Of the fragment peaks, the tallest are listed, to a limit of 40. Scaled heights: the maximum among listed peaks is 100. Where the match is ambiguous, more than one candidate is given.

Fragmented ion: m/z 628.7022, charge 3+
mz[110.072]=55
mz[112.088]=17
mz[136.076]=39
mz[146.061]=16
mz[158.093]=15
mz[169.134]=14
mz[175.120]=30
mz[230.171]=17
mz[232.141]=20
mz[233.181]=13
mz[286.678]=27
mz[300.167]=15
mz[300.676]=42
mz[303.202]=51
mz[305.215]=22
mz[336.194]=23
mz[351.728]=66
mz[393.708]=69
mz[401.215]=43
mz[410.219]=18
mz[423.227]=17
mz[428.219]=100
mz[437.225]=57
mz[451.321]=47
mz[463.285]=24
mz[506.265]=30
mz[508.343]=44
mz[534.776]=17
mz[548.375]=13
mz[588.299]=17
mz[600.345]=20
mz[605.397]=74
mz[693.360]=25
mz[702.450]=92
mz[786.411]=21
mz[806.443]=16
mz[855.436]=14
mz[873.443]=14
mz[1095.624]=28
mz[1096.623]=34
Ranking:
1. [+304.2071]-ASHADSIPVPPGK[+304.2071]	0.99
Molecular formula: C72[13C]14H140N18[15N]4O24; Calculated monoisotopic mass: 1883.0762 Da; Explained intensity: 64%; Backbone bonds with an ion: 9 of 12; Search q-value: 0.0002; Species: Mus musculus; Observed mass: 1883.085 Da; Residues whose order the peaks leave open: A1-S2, I7-V9
Assigned peaks:
mz[110.072]=55 "imm H"
mz[112.088]=17 "unassigned"
mz[136.076]=39 "unassigned"
mz[146.061]=16 "unassigned"
mz[158.093]=15 "unassigned"
mz[169.134]=14 "unassigned"
mz[175.120]=30 "unassigned"
mz[230.171]=17 "unassigned"
mz[232.141]=20 "unassigned"
mz[233.181]=13 "unassigned"
mz[286.678]=27 "unassigned"
mz[300.167]=15 "unassigned"
mz[300.676]=42 "b3^2"
mz[303.202]=51 "y3^2"
mz[305.215]=22 "cleaved tag"
mz[336.194]=23 "b4^2"
mz[351.728]=66 "y4^2"
mz[393.708]=69 "b5^2"
mz[401.215]=43 "unassigned"
mz[410.219]=18 "unassigned"
mz[423.227]=17 "unassigned"
mz[428.219]=100 "b6-H2O^2"
mz[437.225]=57 "b6^2"
mz[451.321]=47 "y1"
mz[463.285]=24 "b2"
mz[506.265]=30 "unassigned"
mz[508.343]=44 "y2"
mz[534.776]=17 "unassigned"
mz[548.375]=13 "unassigned"
mz[588.299]=17 "unassigned"
mz[600.345]=20 "b3"
mz[605.397]=74 "y3"
mz[693.360]=25 "unassigned"
mz[702.450]=92 "y4"
mz[786.411]=21 "b5"
mz[806.443]=16 "unassigned"
mz[855.436]=14 "b6-H2O"
mz[873.443]=14 "b6"
mz[1095.624]=28 "unassigned"
mz[1096.623]=34 "unassigned"

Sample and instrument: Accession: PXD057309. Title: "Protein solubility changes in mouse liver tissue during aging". The sample was obtained from Mus musculus. Enzyme: trypsin. Spectra from Orbitrap Exploris 480, fragmentation method HCD.